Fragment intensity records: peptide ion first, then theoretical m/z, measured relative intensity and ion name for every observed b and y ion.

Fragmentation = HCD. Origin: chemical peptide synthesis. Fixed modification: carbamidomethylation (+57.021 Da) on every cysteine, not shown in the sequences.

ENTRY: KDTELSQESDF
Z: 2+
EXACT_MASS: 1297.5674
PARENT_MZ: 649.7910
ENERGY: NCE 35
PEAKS
mz[166.086] = 1.000 = y1
mz[244.129] = 0.170 = b2
mz[281.113] = 0.390 = y2
mz[337.671] = 0.010 = b6^2
mz[345.177] = 0.050 = b3
mz[368.145] = 0.040 = y3
mz[474.219] = 0.160 = b4
mz[497.188] = 0.030 = y4
mz[567.251] = 0.020 = b10^2
mz[587.304] = 0.300 = b5
mz[625.246] = 0.020 = y5
mz[674.336] = 0.120 = b6
mz[712.278] = 0.010 = y6
mz[802.394] = 0.160 = b7
mz[931.437] = 0.100 = b8
mz[1018.469] = 0.040 = b9
mz[1133.496] = 0.120 = b10
$$$$

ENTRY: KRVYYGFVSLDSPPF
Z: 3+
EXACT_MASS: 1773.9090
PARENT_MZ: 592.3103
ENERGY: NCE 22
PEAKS
mz[166.086] = 0.040 = y1
mz[263.139] = 0.390 = y2
mz[360.192] = 0.480 = y3
mz[447.224] = 0.040 = y4
mz[457.748] = 0.010 = b7^2
mz[507.282] = 0.040 = b8^2
mz[550.798] = 0.020 = b9^2
mz[607.340] = 0.040 = b10^2
mz[664.854] = 0.190 = b11^2
mz[708.370] = 1.000 = b12^2
mz[756.896] = 0.390 = b13^2
mz[762.367] = 0.010 = y7
mz[805.422] = 0.020 = b14^2
$$$$

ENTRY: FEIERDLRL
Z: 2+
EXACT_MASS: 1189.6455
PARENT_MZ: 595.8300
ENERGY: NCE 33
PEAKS
mz[132.102] = 0.030 = y1
mz[277.118] = 0.160 = b2
mz[288.203] = 0.390 = y2
mz[336.711] = 0.100 = y5^2
mz[390.202] = 0.010 = b3
mz[401.233] = 0.050 = y6^2
mz[401.287] = 0.760 = y3
mz[457.775] = 0.150 = y7^2
mz[516.314] = 0.050 = y4
mz[522.296] = 0.020 = y8^2
mz[530.283] = 0.090 = b8^2
mz[675.346] = 0.040 = b5
mz[790.373] = 1.000 = b6
mz[903.457] = 0.030 = b7
$$$$

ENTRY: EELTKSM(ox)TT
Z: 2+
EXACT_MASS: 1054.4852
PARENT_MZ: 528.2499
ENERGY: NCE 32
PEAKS
mz[120.066] = 0.450 = y1
mz[221.113] = 0.290 = y2
mz[259.092] = 0.580 = b2
mz[583.276] = 0.370 = y5
mz[684.323] = 1.000 = y6
mz[797.407] = 0.600 = y7
$$$$

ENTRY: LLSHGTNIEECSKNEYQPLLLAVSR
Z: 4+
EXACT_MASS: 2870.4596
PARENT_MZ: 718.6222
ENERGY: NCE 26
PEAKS
mz[175.119] = 0.070 = y1
mz[227.175] = 0.060 = b2
mz[262.151] = 0.060 = y2
mz[273.174] = 0.020 = y5^2
mz[361.219] = 0.190 = y3
mz[362.193] = 0.020 = b7^2
mz[418.735] = 0.020 = b8^2
mz[432.257] = 0.510 = y4
mz[434.784] = 0.360 = y8^2
mz[451.266] = 0.030 = b4
mz[483.256] = 0.080 = b9^2
mz[508.288] = 0.020 = b5
mz[545.341] = 0.680 = y5
mz[547.777] = 0.050 = b10^2
mz[571.602] = 0.050 = b15^3
mz[609.336] = 0.020 = b6
mz[625.956] = 0.050 = b16^3
mz[627.793] = 0.020 = b11^2
mz[658.425] = 0.730 = y6
mz[668.642] = 0.110 = b17^3
mz[700.993] = 0.080 = b18^3
mz[723.378] = 0.140 = b7
mz[735.356] = 0.040 = b13^2
mz[771.509] = 0.120 = y7
mz[792.378] = 0.040 = b14^2
mz[836.462] = 0.170 = b8
mz[837.756] = 0.040 = b22^3
mz[856.899] = 0.590 = b15^2
mz[868.561] = 1.000 = y8
mz[870.779] = 0.030 = b23^3
mz[889.467] = 0.030 = y15^2
mz[938.431] = 0.320 = b16^2
mz[953.988] = 0.020 = y16^2
mz[965.505] = 0.110 = b9
mz[996.620] = 0.040 = y9
mz[1002.460] = 0.560 = b17^2
mz[1094.548] = 0.120 = b10
mz[1107.528] = 0.120 = b19^2
mz[1164.070] = 0.050 = b20^2
mz[1254.578] = 0.040 = b11
mz[1341.610] = 0.020 = b12
$$$$

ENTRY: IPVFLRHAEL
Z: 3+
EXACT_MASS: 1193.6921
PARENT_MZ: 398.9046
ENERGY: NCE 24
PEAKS
mz[132.102] = 0.050 = y1
mz[211.144] = 0.010 = b2
mz[443.251] = 0.040 = y7^2
mz[492.785] = 0.100 = y8^2
mz[532.306] = 0.070 = b9^2
mz[541.311] = 1.000 = y9^2
mz[625.342] = 0.020 = y5
mz[738.426] = 0.030 = y6
mz[885.494] = 0.160 = y7
mz[984.562] = 0.030 = y8
$$$$